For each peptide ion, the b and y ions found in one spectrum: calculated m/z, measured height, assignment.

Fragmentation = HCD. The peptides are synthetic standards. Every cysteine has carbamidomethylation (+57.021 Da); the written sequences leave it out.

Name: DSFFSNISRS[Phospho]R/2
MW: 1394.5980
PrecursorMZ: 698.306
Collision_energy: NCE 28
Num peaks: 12
175.119 78 y1
203.066 51 b2
342.117 27 y2
350.135 97 b3
497.203 34 b4
523.743 34 y8²⁺
585.250 100 y4
597.277 60 y9²⁺
811.362 38 b7
812.377 52 y6
899.409 92 y7
1046.478 54 y8

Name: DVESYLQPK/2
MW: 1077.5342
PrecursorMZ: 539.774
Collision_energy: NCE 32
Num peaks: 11
147.113 6 y1
215.103 76 b2
244.166 100 y2
324.689 4 y5²⁺
344.145 12 b3
372.224 22 y3
431.177 4 b4
485.308 25 y4
648.372 19 y5
735.404 51 y6
864.446 71 y7

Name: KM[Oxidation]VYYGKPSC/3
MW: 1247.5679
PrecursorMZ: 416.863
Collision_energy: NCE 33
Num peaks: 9
179.048 30 y1
266.081 20 y2
276.138 9 b2
363.133 100 y3
375.206 37 b3
491.228 9 y4
538.269 30 b4
548.250 48 y5
711.313 11 y6

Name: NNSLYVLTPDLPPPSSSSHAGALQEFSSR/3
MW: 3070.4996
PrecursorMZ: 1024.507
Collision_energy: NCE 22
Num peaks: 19
229.093 3 b2
316.125 2 b3
429.209 4 b4
592.273 7 b5
625.294 2 y5
691.341 10 b6
804.425 7 b7
872.916 3 y17²⁺
905.473 16 b8
921.442 38 y18²⁺
977.984 8 y19²⁺
1084.024 100 y21²⁺
1134.548 42 y22²⁺
1191.090 26 y23²⁺
1230.636 3 b11
1240.624 16 y24²⁺
1322.156 16 y25²⁺
1378.698 2 y26²⁺
1422.214 2 y27²⁺

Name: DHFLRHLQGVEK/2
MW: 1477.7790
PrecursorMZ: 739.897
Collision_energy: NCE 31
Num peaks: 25
147.113 16 y1
253.093 36 b2
276.155 22 y2
400.162 20 b3
432.245 25 y4
513.246 4 b4
524.278 14 b8²⁺
552.789 49 b9²⁺
560.304 11 y5
602.323 28 b10²⁺
613.854 10 y10²⁺
666.844 37 b11²⁺
669.347 12 b5
673.388 12 y6
682.383 100 y11²⁺
806.406 8 b6
810.447 12 y7
919.490 14 b7
966.548 10 y8
1047.548 21 b8
1079.632 11 y9
1104.570 7 b9
1203.638 16 b10
1226.700 13 y10
1332.681 7 b11